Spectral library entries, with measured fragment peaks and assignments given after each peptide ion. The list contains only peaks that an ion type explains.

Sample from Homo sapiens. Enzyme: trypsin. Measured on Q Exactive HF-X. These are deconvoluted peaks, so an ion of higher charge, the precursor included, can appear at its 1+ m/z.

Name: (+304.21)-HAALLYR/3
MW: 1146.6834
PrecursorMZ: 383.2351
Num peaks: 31
110.072 88 immonium H
112.087 6 immonium R-NH3
115.087 11 internal AA-CO
136.076 28 immonium Y
143.082 4 internal AA
157.108 2 y1-H2O
157.134 8 internal AL-CO
158.093 18 y1-NH3
175.119 59 y1
185.129 8 internal AL
199.181 8 internal LL-CO
221.640 100 b1²⁺
227.176 6 internal LL
249.160 12 internal LY-CO
256.166 11 internal AAL
277.153 7 internal LY
298.212 5 internal ALL
305.214 35 tag ion
321.156 30 y2-NH3
338.182 20 y2
414.279 21 a1
434.240 8 y3-NH3
442.274 61 b1
451.267 36 y3
513.311 39 b2
547.323 2 y4-NH3
564.351 35 y4
584.348 21 b3
618.361 2 y5-NH3
635.388 35 y5
706.425 24 y6
Confidence in the match: 0.99

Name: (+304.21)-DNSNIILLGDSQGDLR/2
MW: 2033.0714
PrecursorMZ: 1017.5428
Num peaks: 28
158.093 5 y1-NH3
175.119 36 y1
271.177 5 y2-NH3
288.203 100 y2
305.214 14 tag ion
420.242 18 b1
534.286 3 b2
593.323 3 a3
621.318 3 b3
657.330 3 y6-H2O
675.342 75 y6
707.365 3 a4
735.361 28 b4
790.370 4 y7
820.449 8 a5
847.390 17 y8
848.445 33 b5
933.534 3 a6
960.473 8 y9
961.536 12 b6
962.532 12 b6 isotope
1009.041 5 p-NH3²⁺
1073.558 13 y10
1074.618 14 b7
1186.639 15 y11
1299.737 3 y12
1359.748 4 b10
2034.080 57 p
Confidence in the match: 0.99

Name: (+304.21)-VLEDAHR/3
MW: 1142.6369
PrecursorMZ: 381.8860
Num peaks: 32
110.072 62 immonium H
112.087 3 immonium R-NH3
156.593 13 y2²⁺
157.108 2 y1-H2O
158.093 6 y1-NH3
175.119 46 y1
181.108 2 internal AH-CO
192.111 9 y3²⁺
209.104 6 internal AH
215.139 3 internal LE-CO
243.134 2 internal LE
249.625 3 y4²⁺
295.152 8 y2-NH3
305.141 5 y5-H2O²⁺
305.214 32 tag ion
312.178 17 y2
324.130 3 internal DAH
366.189 4 y3-NH3
376.288 34 a1
404.283 100 b1
453.172 2 internal EDAH
480.230 1 y4-H2O
481.215 4 y4-NH3
489.372 3 a2
498.242 31 y4
517.368 24 b2
609.274 12 y5-H2O
627.285 22 y5
646.409 3 b3
722.359 1 y6-H2O
740.369 5 y6
761.438 3 b4
Confidence in the match: 0.99

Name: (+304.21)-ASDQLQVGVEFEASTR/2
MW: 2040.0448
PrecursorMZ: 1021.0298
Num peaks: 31
112.087 6 immonium R-NH3
120.081 6 immonium F
175.119 39 y1
305.214 29 tag ion
348.257 23 a1
376.251 34 b1
434.236 33 y4
463.284 9 b2
563.279 5 y5
578.312 32 b3
706.370 30 b4
710.347 35 y6
791.459 5 a5
819.453 25 b5
839.387 11 y7
938.460 5 y8
947.513 29 b6
995.481 32 y9
1046.576 11 b7
1094.546 28 y10
1103.600 7 b8
1205.583 11 y11-NH3
1222.608 26 y11
1331.717 5 b10
1335.691 15 y12
1445.738 7 y13-H2O
1446.723 21 y13-NH3
1463.750 75 y13
1578.776 11 y14
1665.814 24 y15
2041.048 100 p
Confidence in the match: 0.99